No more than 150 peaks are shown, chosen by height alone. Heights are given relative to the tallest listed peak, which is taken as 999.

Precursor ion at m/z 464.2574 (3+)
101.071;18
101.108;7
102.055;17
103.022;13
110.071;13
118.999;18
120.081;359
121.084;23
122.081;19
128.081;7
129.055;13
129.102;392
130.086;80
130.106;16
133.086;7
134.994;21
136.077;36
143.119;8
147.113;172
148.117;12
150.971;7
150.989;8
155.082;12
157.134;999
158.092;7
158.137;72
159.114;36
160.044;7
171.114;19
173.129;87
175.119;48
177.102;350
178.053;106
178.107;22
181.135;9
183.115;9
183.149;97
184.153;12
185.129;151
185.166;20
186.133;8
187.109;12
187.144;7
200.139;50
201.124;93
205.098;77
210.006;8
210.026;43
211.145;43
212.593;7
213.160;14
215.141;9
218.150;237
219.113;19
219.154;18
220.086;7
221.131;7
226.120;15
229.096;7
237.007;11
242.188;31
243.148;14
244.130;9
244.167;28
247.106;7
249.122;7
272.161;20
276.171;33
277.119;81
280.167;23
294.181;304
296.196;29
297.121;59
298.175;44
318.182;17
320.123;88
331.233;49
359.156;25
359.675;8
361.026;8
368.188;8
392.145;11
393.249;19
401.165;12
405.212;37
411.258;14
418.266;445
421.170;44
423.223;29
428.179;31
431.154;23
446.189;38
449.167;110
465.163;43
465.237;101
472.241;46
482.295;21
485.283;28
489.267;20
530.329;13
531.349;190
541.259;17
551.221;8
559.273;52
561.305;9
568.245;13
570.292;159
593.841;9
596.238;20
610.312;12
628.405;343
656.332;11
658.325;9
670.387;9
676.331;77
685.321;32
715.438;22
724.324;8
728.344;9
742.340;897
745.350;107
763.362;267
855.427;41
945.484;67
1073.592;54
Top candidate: GFLKDDSPISIAK, probability 99%
Theoretical neutral mass: 1389.7504 Da
Precursor mass error: -0.0 ppm
Share of listed intensity explained: 45%
Bonds covered: 11 of 12
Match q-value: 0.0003
Protein match: ADP-ribosylation factor guanine nucleotide-exchange factor SEC7 (SEC7, P11075)
Protein positions: 853-865
Neutral mass: 1389.750 Da
Matched peaks: K immonium 101.108; F immonium 120.081; F immonium M+1 121.084; y1-H2O 129.102; y1-NH3 130.086; y1-H2O M+1 130.106; y1 147.113; y1 M+1 148.117; a2 177.102; a2 M+1 178.107; y2-H2O 200.139; y2-NH3 201.124; b2 205.098; y2 218.150; y2 M+1 219.154; internal-SIA 272.161; internal-SPI-H2O 280.167; internal-SPI 298.175; b3 318.182; y3 331.233; internal-KDD 359.156; internal-PISI 411.258; y4 418.266; internal-KDDS 446.189; internal-LKDD 472.241; internal-PISIA 482.295; y5 531.349; b5 561.305; y11 2+ 593.841; y6 628.405; b6-H2O 658.325; b6 676.331; y7 715.438; b7-H2O 745.350; b7 763.362; y9 945.484; y10 1073.592

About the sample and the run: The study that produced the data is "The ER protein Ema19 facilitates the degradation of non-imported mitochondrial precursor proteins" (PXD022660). Species in the dataset: Chlamydomonas reinhardtii and Saccharomyces cerevisiae. Conditions of this sample: material: cell lysate; medium: full medium with 2% glucose; extract: GFP-Trap co-immunoprecipitation, on-bead tryptic digest. The digest was prepared with trypsin. MS instrument: Q Exactive HF. Where isotope peaks gave a fragment's charge, it was converted to its singly charged m/z.